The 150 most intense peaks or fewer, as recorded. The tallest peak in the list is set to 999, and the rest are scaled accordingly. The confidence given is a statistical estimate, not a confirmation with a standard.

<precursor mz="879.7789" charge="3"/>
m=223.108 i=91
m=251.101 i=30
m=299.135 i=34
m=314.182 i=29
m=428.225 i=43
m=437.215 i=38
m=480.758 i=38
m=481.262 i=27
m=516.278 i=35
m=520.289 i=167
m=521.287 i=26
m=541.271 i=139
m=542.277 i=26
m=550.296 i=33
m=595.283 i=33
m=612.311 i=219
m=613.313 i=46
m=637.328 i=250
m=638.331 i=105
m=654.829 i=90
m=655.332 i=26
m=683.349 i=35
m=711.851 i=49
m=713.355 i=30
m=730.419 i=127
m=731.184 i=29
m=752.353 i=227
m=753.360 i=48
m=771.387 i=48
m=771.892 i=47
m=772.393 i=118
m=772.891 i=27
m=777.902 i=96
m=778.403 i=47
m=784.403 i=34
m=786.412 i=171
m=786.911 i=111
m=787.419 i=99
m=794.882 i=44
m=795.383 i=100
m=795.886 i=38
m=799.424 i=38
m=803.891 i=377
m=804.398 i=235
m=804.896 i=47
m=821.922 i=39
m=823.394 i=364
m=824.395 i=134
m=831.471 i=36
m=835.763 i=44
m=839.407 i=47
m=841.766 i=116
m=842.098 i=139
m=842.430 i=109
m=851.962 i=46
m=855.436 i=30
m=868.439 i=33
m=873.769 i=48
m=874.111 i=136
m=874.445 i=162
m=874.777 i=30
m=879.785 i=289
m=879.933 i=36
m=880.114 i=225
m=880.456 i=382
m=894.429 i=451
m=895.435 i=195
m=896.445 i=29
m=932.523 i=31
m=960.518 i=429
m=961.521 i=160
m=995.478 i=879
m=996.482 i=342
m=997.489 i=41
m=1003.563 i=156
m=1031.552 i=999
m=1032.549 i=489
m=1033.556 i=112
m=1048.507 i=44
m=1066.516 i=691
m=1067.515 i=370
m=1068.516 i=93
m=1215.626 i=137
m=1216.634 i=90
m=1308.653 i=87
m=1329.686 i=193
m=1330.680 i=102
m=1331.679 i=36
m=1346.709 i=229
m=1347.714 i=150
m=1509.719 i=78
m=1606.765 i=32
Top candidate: SYLRPITEAPSNK[GG]ATAADSLFDR
Chance of being right: 99%
Modifications: a diglycine remnant of ubiquitin on K13
Molecular formula: C114H181N33O39
Precursor mass error: -1.7 ppm
Explained intensity: 81%
Bonds covered: 17 of 22
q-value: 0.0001
Taxon: Mus musculus
Precursor neutral mass: 2636.315 Da
Annotation: a2 = 223.108, b2 = 251.101, PSN internal = 299.135, K[GG]A internal = 314.182, NK[GG]A internal = 428.225, y3 = 437.215, b8 2+ = 480.758, b8 2+ 13C = 481.262, b9 2+ = 516.278, b4 = 520.289, PSNK[GG] internal = 541.271, PSNK[GG] internal 13C = 542.277, y4 = 550.296, PSNK[GG]A internal = 612.311, PSNK[GG]A internal 13C = 613.313, y5 = 637.328, y5 13C = 638.331, y11 2+ = 654.829, y11 2+ 13C = 655.332, y12 2+ = 711.851, PSNK[GG]AT internal = 713.355, b6 = 730.419, y6 = 752.353, y6 13C = 753.360, b13-NH3 2+ = 777.902, b13-NH3 2+ 13C = 778.403, b13 2+ = 786.412, b13 2+ 13C = 786.911, b13 2+ 13C2 = 787.419, y14-H2O 2+ = 794.882, y14-NH3 2+ = 795.383, y14-NH3 2+ 13C = 795.886, y14 2+ = 803.891, y14 2+ 13C = 804.398, y14 2+ 13C2 = 804.896, b14 2+ = 821.922, y7 = 823.394, y7 13C = 824.395, b7 = 831.471, y15 2+ = 839.407, precursor-H2O 3+ = 873.769, precursor-NH3 3+ = 874.111, precursor-NH3 3+ 13C = 874.445, precursor-NH3 3+ 13C2 = 874.777, y8 = 894.429, y8 13C = 895.435, y8 13C2 = 896.445, a8 = 932.523, b8 = 960.518, b8 13C = 961.521, y9 = 995.478, y9 13C = 996.482, y9 13C2 = 997.489, b9 = 1031.552, b9 13C = 1032.549, b9 13C2 = 1033.556, y10-H2O = 1048.507, y10 = 1066.516, y10 13C = 1067.515, y10 13C2 = 1068.516, b11 = 1215.626, b11 13C = 1216.634, y11 = 1308.653, b12 = 1329.686, b12 13C = 1330.680, b12 13C2 = 1331.679, y13 = 1509.719, y14 = 1606.765

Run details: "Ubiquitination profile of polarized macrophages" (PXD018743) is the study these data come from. Biological source: Mus musculus. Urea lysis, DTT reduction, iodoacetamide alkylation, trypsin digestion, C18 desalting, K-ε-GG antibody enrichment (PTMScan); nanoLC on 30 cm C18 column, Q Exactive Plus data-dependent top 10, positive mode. Proteins were proteolysed with trypsin. Fragmentation method: HCD.